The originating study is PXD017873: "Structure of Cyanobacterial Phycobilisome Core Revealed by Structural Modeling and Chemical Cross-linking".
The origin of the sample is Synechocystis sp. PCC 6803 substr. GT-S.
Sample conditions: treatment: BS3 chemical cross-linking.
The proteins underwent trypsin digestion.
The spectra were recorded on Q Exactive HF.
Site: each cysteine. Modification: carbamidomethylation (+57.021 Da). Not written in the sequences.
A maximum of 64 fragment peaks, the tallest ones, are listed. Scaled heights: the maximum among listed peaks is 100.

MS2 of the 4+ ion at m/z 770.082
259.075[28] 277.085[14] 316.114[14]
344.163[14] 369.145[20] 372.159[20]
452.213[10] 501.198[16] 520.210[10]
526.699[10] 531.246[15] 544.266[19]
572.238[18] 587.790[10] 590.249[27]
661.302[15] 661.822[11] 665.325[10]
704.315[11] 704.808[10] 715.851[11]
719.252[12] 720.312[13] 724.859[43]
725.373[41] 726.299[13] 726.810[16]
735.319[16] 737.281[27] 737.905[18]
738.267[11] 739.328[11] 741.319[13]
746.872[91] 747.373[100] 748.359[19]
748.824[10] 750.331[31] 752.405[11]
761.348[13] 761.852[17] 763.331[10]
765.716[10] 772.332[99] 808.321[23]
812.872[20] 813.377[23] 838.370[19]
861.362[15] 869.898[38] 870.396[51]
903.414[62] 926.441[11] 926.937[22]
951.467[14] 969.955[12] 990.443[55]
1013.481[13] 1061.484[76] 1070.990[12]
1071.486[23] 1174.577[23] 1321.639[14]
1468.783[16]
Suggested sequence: EM[+15.9949]IEAM[+15.9949]AEDSSLNSTDFIASPFDHMTR 99%
Modifications: oxidation on M2 and oxidation on M6
Molecular formula: C128H197N33O49S3
Matched intensity: 46%
Bonds covered: 16 of 26
Order not fixed by the main ion series: E1-M2, I3-A5, S14-D16, P21-D23, H24-R27
Annotation: 259.075 -> b2-18 | 277.085 -> b2 | 316.114 -> int. AED | 372.159 -> b3-18 | 452.213 -> y7^2 | 501.198 -> b4-18 | 531.246 -> y9^2 | 544.266 -> y4 | 572.238 -> b5-18 | 587.790 -> y10^2 | 590.249 -> b5 | 737.281 -> b6 | 808.321 -> b7 | 812.872 -> y14^2 | 813.377 -> y14^2+i | 869.898 -> y15^2 | 870.396 -> y15^2+i | 903.414 -> y7 | 926.441 -> y16^2 | 926.937 -> y16^2+i | 969.955 -> y17^2 | 990.443 -> y8 | 1013.481 -> y18^2 | 1061.484 -> y9 | 1070.990 -> y19^2 | 1071.486 -> y19^2+i | 1174.577 -> y10 | 1321.639 -> y11